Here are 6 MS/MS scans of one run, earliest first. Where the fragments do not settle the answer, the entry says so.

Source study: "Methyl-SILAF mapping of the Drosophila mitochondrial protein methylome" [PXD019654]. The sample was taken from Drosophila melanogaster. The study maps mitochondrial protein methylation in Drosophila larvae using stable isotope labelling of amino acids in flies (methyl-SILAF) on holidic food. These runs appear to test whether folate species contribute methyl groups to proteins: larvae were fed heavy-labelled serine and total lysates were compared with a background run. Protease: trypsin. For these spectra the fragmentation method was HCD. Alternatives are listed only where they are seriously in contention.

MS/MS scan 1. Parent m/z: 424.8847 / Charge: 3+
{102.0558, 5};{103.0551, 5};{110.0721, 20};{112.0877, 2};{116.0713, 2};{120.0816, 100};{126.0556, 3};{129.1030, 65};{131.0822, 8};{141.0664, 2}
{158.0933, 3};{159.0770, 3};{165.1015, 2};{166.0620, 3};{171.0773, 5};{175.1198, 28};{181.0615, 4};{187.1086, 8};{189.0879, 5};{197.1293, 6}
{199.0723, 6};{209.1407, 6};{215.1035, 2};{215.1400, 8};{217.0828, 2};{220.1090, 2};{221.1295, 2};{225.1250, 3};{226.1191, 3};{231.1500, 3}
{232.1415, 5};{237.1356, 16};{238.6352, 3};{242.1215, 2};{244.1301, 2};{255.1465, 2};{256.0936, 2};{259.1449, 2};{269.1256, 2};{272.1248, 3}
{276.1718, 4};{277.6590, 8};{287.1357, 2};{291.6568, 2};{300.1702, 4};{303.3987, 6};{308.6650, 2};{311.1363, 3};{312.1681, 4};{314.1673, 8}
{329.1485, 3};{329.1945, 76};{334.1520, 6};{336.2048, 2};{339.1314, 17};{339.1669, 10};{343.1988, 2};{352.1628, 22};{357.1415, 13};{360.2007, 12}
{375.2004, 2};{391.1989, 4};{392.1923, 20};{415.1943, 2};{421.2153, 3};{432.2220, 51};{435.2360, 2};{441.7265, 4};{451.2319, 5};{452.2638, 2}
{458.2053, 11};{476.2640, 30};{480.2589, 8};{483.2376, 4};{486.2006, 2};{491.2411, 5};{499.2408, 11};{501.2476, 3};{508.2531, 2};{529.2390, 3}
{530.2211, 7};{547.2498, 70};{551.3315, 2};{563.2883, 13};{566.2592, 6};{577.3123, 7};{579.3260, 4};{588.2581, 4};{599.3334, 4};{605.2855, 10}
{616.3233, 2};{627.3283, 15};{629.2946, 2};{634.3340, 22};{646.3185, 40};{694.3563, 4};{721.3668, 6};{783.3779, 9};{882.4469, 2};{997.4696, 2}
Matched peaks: none made
Peptide call: unidentified
Part of the spectrum fits: ESGTFPGR, 2+, precursor 425.71. Ions: y1 175.12, b2 217.08, y2 232.14, y3 329.19, y4 476.26, y5 577.31, y6 634.33, y7 721.37

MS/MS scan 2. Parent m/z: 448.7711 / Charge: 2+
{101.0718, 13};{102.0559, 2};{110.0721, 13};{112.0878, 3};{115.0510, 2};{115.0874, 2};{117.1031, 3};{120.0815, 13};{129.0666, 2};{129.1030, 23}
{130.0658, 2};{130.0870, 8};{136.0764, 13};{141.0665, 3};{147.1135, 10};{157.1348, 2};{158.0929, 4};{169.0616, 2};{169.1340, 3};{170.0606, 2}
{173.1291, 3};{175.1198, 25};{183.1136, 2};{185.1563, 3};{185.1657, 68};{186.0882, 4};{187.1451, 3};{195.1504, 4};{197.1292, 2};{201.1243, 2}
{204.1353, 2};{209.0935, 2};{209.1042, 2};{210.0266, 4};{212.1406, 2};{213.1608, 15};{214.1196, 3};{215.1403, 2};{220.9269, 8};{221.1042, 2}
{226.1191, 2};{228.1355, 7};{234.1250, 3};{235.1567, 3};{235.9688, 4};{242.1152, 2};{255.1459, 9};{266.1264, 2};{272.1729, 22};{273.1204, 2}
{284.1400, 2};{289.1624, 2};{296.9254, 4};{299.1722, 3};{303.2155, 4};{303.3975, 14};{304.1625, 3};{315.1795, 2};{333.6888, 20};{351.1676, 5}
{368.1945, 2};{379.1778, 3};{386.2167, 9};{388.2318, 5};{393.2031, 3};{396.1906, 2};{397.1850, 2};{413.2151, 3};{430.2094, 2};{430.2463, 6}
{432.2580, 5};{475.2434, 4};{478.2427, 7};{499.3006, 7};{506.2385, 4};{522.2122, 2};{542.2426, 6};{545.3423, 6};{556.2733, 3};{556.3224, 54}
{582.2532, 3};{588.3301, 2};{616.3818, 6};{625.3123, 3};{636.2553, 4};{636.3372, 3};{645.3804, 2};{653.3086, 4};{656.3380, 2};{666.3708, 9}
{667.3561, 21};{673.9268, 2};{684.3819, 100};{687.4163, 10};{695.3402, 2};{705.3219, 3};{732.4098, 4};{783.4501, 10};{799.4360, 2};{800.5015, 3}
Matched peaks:
- y1, 175.12
- Imm-Q, 101.07
- y3, 386.22
- y4, 499.30
- b2, 228.14
- y1-NH3, 158.09
- b3, 299.17
- Imm-R-NH3, 112.09
- y2, 289.16
Peptide call: VQAVLPNR [favoured] / LLHTERK [outside chance]
The fragments do not clearly separate these candidates.

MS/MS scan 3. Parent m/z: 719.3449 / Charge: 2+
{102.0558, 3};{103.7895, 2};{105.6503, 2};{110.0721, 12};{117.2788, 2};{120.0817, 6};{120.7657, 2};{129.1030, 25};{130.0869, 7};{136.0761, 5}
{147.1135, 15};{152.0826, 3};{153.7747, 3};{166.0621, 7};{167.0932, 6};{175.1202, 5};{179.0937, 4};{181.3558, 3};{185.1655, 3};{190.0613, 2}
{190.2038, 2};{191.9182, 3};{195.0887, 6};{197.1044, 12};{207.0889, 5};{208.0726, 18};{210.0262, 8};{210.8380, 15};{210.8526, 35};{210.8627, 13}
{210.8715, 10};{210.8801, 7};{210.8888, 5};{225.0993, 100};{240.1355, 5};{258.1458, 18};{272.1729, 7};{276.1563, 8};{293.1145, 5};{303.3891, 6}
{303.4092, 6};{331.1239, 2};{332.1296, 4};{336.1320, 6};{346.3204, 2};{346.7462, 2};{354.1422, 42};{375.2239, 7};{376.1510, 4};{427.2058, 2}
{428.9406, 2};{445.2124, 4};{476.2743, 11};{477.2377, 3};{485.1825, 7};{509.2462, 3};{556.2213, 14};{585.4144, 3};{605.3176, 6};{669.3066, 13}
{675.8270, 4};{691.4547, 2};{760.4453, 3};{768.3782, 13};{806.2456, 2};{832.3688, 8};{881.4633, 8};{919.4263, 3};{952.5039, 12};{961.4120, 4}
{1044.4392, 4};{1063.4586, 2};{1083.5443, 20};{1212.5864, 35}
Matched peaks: none made
Peptide call: none found

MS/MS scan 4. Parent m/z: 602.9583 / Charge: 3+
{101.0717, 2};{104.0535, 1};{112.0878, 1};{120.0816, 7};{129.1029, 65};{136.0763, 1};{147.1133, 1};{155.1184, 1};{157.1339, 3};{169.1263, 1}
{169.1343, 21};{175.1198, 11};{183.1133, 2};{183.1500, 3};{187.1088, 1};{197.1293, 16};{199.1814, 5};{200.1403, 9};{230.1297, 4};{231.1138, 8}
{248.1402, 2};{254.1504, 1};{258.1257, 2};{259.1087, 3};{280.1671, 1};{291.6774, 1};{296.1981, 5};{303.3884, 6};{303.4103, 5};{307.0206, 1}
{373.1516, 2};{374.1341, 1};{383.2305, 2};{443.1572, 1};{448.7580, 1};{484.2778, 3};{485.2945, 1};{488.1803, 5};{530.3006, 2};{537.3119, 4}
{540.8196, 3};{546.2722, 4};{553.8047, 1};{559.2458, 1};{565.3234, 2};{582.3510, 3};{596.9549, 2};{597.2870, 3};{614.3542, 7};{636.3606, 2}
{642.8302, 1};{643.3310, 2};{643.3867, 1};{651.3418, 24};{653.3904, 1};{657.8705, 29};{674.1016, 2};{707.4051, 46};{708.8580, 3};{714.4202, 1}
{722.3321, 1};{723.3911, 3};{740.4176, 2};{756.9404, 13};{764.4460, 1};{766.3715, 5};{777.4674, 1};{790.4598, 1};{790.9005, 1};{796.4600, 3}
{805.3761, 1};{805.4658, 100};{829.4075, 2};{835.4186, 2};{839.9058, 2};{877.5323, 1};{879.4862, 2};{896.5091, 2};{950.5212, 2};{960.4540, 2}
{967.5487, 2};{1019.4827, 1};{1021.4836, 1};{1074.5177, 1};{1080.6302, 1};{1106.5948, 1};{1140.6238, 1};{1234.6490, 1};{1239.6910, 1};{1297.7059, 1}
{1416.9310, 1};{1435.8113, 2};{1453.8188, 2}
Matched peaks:
- y10++, 651.34
- y1, 175.12
- Imm-F, 120.08
- b4-H2O, 488.18
- y12++, 766.37
- y4, 546.27
- b2-NH3, 259.11
- prec-NH3+++, 597.29
- y11++, 708.86
- a1, 101.07
- b3-H2O, 373.15
- prec-H2O+++, 596.95
- y10-NH3++ M+1, 643.33
- a2, 248.14
- b2-H2O, 258.13
- y13++, 839.91
- y10-NH3++, 642.83
- y8-NH3, 1074.52
- b3-NH3, 374.13
- Imm-R-NH3, 112.09
Peptide call: QFDDPINQFRENQR [probable]
Monoisotopic mass: 1805.8445 Da | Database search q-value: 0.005
Apparently also in the isolation window: AKPVVSFIAGVSAPPGRR, 3+, precursor 603.69. Ions: b2 200.14, y4 485.29, y5 582.35, y6 653.39, y7 740.42, y9 896.51, y10 967.55, y11 1080.63

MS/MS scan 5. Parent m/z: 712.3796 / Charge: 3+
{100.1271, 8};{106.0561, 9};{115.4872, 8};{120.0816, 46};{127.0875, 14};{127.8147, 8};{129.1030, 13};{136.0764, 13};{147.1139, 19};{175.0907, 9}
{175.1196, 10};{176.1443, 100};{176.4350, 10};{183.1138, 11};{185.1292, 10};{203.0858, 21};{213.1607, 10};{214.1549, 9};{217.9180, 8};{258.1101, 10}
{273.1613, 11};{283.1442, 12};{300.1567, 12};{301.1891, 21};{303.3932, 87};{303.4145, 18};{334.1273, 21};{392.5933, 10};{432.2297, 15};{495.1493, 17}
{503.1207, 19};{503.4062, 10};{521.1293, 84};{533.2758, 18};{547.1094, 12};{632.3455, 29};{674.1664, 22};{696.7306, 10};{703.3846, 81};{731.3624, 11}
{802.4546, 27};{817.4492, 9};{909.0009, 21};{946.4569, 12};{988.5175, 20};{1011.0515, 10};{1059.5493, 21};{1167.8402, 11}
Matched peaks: none made
Peptide call: no peptide assigned

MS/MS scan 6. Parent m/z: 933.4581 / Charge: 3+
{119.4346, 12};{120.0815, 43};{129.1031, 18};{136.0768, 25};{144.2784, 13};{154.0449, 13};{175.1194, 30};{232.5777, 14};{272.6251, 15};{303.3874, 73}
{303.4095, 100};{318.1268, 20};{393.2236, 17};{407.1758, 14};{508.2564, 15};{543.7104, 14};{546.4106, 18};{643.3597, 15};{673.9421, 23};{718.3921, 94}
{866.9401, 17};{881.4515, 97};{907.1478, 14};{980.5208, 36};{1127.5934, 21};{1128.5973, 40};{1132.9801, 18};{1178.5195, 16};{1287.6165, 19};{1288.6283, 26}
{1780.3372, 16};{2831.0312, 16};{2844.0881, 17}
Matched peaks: none made
Peptide call: unidentified